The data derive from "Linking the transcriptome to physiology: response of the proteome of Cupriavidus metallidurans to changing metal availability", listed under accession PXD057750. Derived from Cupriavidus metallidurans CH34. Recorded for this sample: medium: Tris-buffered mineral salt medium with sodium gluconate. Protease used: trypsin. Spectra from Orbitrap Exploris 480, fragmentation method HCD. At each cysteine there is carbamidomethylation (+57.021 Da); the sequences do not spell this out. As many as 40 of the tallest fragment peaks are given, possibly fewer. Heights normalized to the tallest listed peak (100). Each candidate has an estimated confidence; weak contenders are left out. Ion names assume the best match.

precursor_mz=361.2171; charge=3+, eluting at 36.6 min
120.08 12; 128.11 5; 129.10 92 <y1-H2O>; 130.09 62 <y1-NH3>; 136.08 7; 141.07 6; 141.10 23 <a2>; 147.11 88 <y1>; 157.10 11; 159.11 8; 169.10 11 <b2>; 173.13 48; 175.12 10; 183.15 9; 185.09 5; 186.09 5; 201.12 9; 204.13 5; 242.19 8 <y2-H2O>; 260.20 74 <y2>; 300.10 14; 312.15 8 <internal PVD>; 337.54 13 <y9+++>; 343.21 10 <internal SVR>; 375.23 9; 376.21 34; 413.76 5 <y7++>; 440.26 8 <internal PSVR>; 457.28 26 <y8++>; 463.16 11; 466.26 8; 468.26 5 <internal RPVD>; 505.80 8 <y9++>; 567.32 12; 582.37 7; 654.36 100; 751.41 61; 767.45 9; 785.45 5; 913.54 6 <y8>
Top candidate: APSVRPVDLK (0.99)
PTMs: none
Calculated monoisotopic mass: 1080.6291 Da
Matched intensity: 52%
Backbone bonds with an ion: 5 of 9
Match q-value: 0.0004
From protein: tRNA uridine(34) hydroxylase (trhO, Q1LQD7)
Protein positions: 109-118
Neutral mass: 1080.629 Da
Residues whose order the peaks leave open: V4-D8